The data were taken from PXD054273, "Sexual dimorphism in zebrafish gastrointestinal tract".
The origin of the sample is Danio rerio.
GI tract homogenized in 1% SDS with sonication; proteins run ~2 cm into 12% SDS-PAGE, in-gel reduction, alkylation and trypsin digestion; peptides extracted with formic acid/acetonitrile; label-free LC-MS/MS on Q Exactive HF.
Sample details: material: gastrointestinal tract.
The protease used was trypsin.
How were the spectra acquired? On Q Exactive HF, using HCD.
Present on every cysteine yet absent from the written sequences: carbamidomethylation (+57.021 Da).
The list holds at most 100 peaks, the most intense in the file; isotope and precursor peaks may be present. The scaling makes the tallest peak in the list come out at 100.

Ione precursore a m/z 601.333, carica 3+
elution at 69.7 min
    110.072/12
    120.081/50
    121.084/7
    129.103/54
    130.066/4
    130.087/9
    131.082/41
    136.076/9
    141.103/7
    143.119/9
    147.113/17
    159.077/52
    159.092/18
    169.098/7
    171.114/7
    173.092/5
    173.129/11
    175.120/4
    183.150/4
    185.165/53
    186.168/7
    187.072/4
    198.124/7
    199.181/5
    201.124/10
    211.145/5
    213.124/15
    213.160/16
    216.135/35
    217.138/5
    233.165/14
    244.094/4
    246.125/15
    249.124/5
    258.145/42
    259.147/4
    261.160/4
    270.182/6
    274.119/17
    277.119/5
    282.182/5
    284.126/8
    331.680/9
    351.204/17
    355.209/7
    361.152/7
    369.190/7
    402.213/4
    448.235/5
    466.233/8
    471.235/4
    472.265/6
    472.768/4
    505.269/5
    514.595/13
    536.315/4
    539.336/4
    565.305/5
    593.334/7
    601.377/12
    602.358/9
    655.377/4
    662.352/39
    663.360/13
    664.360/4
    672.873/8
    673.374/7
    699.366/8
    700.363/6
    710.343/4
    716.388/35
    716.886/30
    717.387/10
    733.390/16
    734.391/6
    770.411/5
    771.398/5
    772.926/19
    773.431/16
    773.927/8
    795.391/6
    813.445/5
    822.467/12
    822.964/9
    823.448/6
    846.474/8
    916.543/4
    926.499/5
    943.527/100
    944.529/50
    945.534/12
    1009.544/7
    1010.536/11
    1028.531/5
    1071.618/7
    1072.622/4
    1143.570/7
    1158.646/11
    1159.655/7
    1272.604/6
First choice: SAVISWSKPLAPVDGFK
How sure: very strong, 99%
Calculated mass: 1800.9774 Da; Intensity explained: 80%; Cleavages seen: 14 of 16; Protein match: Tenascin isoform X1 (tnca, A0AB32TRK9); Protein positions: 786-802; Taxon: Danio rerio; Order taken from the database: S1-A2, G15-F16
Marked peaks: 147.113 y1, 351.204 y3, 466.233 y4, 565.305 y5, 662.352 y6, 331.680 y6 2+, 733.390 y7, 846.474 y8, 943.527 y9, 472.265 y9 2+, 1071.618 y10, 536.315 y10 2+, 1158.646 y11, 672.873 y12 2+, 716.388 y13 2+, 772.926 y14 2+, 822.467 y15 2+, 159.077 b2, 258.145 b3, 129.103 y1-H2O, 130.087 y1-NH3, 926.499 y9-NH3, 131.082 a2, 141.103 int. AP-CO, 143.119 int. AV-CO, 169.098 int. AP, 171.114 int. AV, 173.129 int. IS-CO, 183.150 int. PL-CO, 185.165 int. VI-CO, 198.124 int. SK-H2O, 201.124 int. IS, 211.145 int. PL, 213.160 int. VI, 216.135 int. SK, 246.125 int. SW-CO, 274.119 int. SW, 282.182 int. PLA, 361.152 int. SWS, 402.213 int. WSK, 593.334 int. PLAPVD, 120.081 immonium F, 159.092 immonium W, 121.084 immonium F isotope, 186.168 int. VI-CO isotope, 217.138 int. SK isotope, 259.147 b3 isotope, 472.768 y9 2+ isotope, 663.360 y6 isotope, 664.360 y6 2nd isotope, 673.374 y12 2+ isotope, 716.886 y13 2+ isotope, 717.387 y13 2+ 2nd isotope, 734.391 y7 isotope, 773.431 y14 2+ isotope, 773.927 y14 2+ 2nd isotope, 822.964 y15 2+ isotope, 944.529 y9 isotope, 945.534 y9 2nd isotope, 1072.622 y10 isotope, 1159.655 y11 isotope